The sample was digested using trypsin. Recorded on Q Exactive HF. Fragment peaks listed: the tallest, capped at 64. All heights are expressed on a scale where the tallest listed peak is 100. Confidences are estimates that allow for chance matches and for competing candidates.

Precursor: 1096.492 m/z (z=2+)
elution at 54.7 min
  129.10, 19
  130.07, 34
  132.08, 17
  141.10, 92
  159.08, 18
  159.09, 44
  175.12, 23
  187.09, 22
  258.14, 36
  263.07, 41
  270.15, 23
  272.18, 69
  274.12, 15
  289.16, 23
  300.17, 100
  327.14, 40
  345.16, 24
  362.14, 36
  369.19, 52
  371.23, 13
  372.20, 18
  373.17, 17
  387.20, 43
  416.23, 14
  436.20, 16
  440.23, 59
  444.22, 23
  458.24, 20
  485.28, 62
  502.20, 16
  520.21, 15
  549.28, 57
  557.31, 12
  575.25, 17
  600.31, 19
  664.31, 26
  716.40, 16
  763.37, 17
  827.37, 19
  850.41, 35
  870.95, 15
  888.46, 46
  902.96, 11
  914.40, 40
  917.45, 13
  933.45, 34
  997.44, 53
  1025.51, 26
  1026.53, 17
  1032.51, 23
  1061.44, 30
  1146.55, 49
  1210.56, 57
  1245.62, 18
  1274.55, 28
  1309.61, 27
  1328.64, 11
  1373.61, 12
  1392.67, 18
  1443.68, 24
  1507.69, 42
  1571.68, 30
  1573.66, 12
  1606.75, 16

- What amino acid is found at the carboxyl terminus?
  It is arginine (R).

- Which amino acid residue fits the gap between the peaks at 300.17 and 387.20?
  It works out to 87.03, which fits serine (S) (residue mass 87.03).

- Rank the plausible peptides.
  IWSSVDMVNVM(ox)SYDLM(ox)NR
Match probability: 99%
Could also be: none

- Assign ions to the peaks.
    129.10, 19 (unassigned)
  130.07, 34 (unassigned)
  132.08, 17 (unassigned)
  141.10, 92 (unassigned)
  159.08, 18 (unassigned)
  159.09, 44 (imm W)
  175.12, 23 (y1)
  187.09, 22 (unassigned)
  258.14, 36 (unassigned)
  263.07, 41 (unassigned)
  270.15, 23 (unassigned)
  272.18, 69 (a2)
  274.12, 15 (unassigned)
  289.16, 23 (y2)
  300.17, 100 (b2)
  327.14, 40 (unassigned)
  345.16, 24 (unassigned)
  362.14, 36 (unassigned)
  369.19, 52 (b3-H2O)
  371.23, 13 (unassigned)
  372.20, 18 (unassigned)
  373.17, 17 (unassigned)
  387.20, 43 (b3)
  416.23, 14 (unassigned)
  436.20, 16 (y3)
  440.23, 59 (unassigned)
  444.22, 23 (int MVNV)
  458.24, 20 (unassigned)
  485.28, 62 (y4-CH4SO)
  502.20, 16 (unassigned)
  520.21, 15 (unassigned)
  549.28, 57 (y4)
  557.31, 12 (unassigned)
  575.25, 17 (unassigned)
  600.31, 19 (y5-CH4SO)
  664.31, 26 (y5)
  716.40, 16 (unassigned)
  763.37, 17 (y6-CH4SO)
  827.37, 19 (y6)
  850.41, 35 (y7-CH4SO)
  870.95, 15 (unassigned)
  888.46, 46 (unassigned)
  902.96, 11 (unassigned)
  914.40, 40 (y7)
  917.45, 13 (unassigned)
  933.45, 34 (unassigned)
  997.44, 53 (y8-CH4SO)
  1025.51, 26 (unassigned)
  1026.53, 17 (unassigned)
  1032.51, 23 (unassigned)
  1061.44, 30 (y8)
  1146.55, 49 (unassigned)
  1210.56, 57 (y10-CH4SO)
  1245.62, 18 (unassigned)
  1274.55, 28 (y10)
  1309.61, 27 (unassigned)
  1328.64, 11 (unassigned)
  1373.61, 12 (y11)
  1392.67, 18 (unassigned)
  1443.68, 24 (unassigned)
  1507.69, 42 (unassigned)
  1571.68, 30 (unassigned)
  1573.66, 12 (unassigned)
  1606.75, 16 (unassigned)

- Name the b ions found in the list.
  b2 and b3.

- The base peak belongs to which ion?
  m/z: 300.17 | Ion: b2 | Description: the first 2 residues (IW), charge 1+

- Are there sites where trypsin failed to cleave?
  No missed cleavages.